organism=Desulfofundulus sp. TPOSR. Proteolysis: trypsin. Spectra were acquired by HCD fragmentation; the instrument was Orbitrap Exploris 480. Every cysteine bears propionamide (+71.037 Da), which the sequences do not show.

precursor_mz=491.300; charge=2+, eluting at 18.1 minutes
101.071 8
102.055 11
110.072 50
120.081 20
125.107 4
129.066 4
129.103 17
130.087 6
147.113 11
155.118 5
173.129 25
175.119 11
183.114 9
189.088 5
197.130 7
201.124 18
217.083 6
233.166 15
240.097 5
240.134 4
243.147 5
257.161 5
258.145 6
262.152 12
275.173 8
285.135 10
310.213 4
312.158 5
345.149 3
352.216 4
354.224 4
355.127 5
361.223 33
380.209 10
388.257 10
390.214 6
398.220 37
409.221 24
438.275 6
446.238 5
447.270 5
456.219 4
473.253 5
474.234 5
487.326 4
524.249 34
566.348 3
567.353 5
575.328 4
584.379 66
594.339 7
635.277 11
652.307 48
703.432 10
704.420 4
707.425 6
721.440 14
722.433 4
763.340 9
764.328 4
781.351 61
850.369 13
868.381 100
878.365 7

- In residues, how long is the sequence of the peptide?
  A total of 8 residues.

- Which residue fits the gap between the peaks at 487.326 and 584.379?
  A gap of 97.053 fits proline (P), residue mass 97.053.

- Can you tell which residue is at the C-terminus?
  Lysine, i.e. K.

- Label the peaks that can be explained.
  584.379 → y5
110.072 → Imm-H
398.220 → b3
361.223 → y6²⁺
120.081 → Imm-F
129.103 → y1-H2O
233.166 → a2
721.440 → y6
147.113 → y1
380.209 → b3-H2O
388.257 → y3
101.071 → Imm-Q
275.173 → y2
594.339 → b5
258.145 → y2-NH3
707.425 → b6
130.087 → y1-NH3
438.275 → int PVIQ
257.161 → y2-H2O
567.353 → y5-NH3
447.270 → int HPVI
310.213 → int PVI
487.326 → y4
566.348 → a5

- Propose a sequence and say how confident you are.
  LFHPVIQK (confidence 99%)

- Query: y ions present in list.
  y1, y2, y3, y4, y5 and y6.

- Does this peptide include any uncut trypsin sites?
  Count: 0.

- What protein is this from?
  Wadjet protein JetD C-terminal domain-containing protein (SAMN02745219_02382, A0A1M6INT8, Desulfofundulus thermosubterraneus), residues 402 to 409.

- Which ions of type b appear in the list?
  b3, b5 and b6.